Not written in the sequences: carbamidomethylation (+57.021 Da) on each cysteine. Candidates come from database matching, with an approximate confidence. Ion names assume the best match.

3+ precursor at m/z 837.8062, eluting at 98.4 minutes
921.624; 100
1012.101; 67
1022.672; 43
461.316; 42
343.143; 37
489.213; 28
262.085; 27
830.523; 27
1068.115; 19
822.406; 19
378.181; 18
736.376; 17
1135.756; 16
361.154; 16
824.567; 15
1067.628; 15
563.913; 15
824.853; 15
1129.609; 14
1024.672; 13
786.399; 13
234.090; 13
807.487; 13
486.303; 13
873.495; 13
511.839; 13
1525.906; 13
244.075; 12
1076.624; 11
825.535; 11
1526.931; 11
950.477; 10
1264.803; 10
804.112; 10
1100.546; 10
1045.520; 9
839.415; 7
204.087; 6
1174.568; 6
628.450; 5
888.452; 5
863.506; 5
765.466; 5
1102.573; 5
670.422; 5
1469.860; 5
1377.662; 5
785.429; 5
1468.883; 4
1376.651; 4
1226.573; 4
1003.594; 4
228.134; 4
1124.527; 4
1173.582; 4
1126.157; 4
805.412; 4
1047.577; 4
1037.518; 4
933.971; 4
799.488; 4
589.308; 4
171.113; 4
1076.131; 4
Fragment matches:
628.450	y5
824.567	y7 +PV
921.624	y8 +P
461.316	y8++
1022.672	y9 +T
511.839	y9++
1135.756	y10 +I
1264.803	y11 +E
1468.883	y13 +GF
1525.906	y14 +G
1012.101	y19++
1076.131	y20++ +Q
262.085	b2 +(carb)-MS
361.154	b3 +V
489.213	b4 +Q
1100.546	b11
1376.651	b13 +FE
1003.594	y19-NH3++
244.075	b2-H2O
343.143	b3-H2O
234.090	a2
171.113	int. LG
228.134	int. VQ
1377.662	b13 13C
Sequence: (carb)-MSVQPTVSLGGFEITPPVVLRLK
Confidence in the match: firm
Modified residues: carbamylation on the N-terminus; Error: +1.5 ppm; Cleavages seen: 12 of 22; Organism: Homo sapiens; Measured neutral mass: 2510.397 Da; Order not fixed by the main ion series: M1-S2, P5-L9, P17-V18, V19-K23

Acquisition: In terms of species, the sample is from Homo sapiens. The sample: strain: NB4; material: cells; medium: RPMI-1640; method: label-free nanoLC-MS/MS, Q Exactive, Top10 HCD. The digestion used trypsin. Fragmentation method: HCD.